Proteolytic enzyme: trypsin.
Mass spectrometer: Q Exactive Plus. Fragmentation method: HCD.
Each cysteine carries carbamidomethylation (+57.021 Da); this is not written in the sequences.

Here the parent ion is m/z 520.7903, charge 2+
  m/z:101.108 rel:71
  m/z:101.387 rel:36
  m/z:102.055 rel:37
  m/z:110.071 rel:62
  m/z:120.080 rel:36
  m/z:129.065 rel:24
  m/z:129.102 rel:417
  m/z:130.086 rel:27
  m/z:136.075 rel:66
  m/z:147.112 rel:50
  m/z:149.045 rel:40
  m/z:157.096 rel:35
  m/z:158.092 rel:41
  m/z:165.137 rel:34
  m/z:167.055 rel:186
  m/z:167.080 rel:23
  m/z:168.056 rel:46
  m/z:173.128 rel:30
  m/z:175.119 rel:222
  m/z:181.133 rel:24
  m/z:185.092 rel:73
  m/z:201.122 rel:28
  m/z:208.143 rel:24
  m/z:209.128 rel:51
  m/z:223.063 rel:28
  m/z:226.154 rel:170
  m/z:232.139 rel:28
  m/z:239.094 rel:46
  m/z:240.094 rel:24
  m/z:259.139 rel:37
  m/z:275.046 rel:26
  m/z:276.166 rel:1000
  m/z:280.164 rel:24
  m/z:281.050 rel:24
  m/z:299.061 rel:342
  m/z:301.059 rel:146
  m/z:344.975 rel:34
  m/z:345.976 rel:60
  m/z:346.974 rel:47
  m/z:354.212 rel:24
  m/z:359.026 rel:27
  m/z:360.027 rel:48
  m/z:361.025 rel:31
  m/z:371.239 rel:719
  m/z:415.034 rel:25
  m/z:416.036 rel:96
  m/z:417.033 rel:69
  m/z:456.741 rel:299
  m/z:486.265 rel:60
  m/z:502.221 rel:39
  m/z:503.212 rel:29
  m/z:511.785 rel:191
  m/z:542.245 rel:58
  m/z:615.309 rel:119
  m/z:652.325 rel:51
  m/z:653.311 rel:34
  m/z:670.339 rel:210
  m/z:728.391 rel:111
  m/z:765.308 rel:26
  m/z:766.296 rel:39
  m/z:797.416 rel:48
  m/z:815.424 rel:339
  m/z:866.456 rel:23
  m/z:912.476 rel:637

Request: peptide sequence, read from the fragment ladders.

The precursor at m/z 520.7903, charge 2+, has a neutral mass of 1039.566 Da.

y ladder, starting at 19.018 for water plus a proton, read from the C-terminus:
y1 175.119: +156.101 = R
y3 371.239: +196.120 = a gap consistent with P + V
y4 486.265: +115.026 = D
y5 615.309: +129.044 = E
y6 728.391: +113.082 = L/I
y7 815.424: +87.033 = S
y8 912.476: +97.052 = P
From the last y ion to the whole peptide (MH+): 128.10 = K

b ladder (N-terminus first), start = proton (1.007):
b2 226.154: +225.147 = a gap consistent with K + P
b 670.339: +444.185 = a stretch that the mass alone does not identify
b 866.456: +196.117 = a gap consistent with P + V
Between the last b ion and the whole peptide (MH+ - H2O): 156.11 = R

What the steps support is KPSLED<gap 196.117>R; they leave the rest open. L = Leu or Ile.

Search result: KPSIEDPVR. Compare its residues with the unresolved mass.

196.117: PV, 196.121 by calculation
Its calculated mass is 1039.566 Da, and the precursor gives 1039.566.

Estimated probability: 99%
Explained peaks:
y3+	371.239
y8+	912.476
y7+	815.424
y8++	456.741
y1+	175.119
b6+	670.339
p-H2O++	511.785
b2+	226.154
y5+	615.309
y6+	728.391
internal PS	185.092
a1+	101.108
y4+	486.265
internal PSIED	542.245
b2-NH3+	209.128
b6-H2O+	652.325
y7-H2O+	797.416
y1-NH3+	158.092
imm E	102.055
internal PS-CO	157.096
b6-NH3+	653.311
internal SI-CO	173.128
internal SI	201.122
b2-H2O+	208.143
y3-NH3+	354.212
b8+	866.456
internal PS-H2O	167.080